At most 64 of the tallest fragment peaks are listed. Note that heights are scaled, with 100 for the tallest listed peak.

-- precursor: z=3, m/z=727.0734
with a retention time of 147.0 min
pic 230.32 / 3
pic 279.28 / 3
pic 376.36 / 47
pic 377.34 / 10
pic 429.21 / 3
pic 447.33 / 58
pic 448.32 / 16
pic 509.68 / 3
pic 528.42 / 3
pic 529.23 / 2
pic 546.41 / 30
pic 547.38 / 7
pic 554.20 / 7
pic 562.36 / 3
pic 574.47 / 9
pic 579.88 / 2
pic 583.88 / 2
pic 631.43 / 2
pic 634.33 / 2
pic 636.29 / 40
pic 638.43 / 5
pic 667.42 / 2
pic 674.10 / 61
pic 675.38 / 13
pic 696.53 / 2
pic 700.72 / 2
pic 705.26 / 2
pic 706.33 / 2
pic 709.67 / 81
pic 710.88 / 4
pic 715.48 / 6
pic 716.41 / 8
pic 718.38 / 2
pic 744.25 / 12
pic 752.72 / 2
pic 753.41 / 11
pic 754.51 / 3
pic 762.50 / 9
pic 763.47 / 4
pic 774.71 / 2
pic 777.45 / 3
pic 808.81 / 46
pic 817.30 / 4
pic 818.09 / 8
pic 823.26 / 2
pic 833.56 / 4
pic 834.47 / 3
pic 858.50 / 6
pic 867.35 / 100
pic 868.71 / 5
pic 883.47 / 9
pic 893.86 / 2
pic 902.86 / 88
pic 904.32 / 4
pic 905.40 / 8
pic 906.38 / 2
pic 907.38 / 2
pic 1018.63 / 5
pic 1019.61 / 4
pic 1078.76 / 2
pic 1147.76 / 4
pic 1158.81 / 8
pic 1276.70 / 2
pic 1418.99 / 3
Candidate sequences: {"[TMT6plex]-FTDLAQIEQAASEVAK[TMT6plex]": "confident, 99%"}
Modified residues: a TMT 6/10/11-plex tag on the N-terminus and a TMT 6/10/11-plex tag on K16; Formula: C91[13C]8H161N21[15N]2O31; Calculated monoisotopic mass: 2178.1938 Da; Backbone bonds with an ion: 11 of 15; Protein match: Dynein heavy chain 1 (PAPYR_1981, A0ABQ8UXC6); Location: 1000-1015; Precursor neutral mass: 2178.198 Da
Ion assignments: y1 at 376.36 | y2 at 447.33 | y2 isotope at 448.32 | y3-H2O at 528.42 | y3 at 546.41 | y3 isotope at 547.38 | b8 2+ at 574.47 | b10 2+ at 674.10 | y4 at 675.38 | b4 at 706.33 | b11 2+ at 709.67 | y5 at 762.50 | y5 isotope at 763.47 | b5 at 777.45 | b13-H2O 2+ at 808.81 | y6 at 833.56 | y6 isotope at 834.47 | b14 2+ at 867.35 | b15 2+ at 902.86 | b6 at 905.40 | b6 isotope at 906.38 | b7 at 1018.63 | b8 at 1147.76

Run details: The specimen is from Paratrimastix pyriformis. Conditions of this sample: material: cells; tmt channels: differential centrifugation subcellular fractions (LOPIT). Proteins were cut into peptides with trypsin. The spectra come from Orbitrap Fusion, and fragmentation was by CID. Low-resolution MS/MS; allow 0.5 m/z on fragment masses.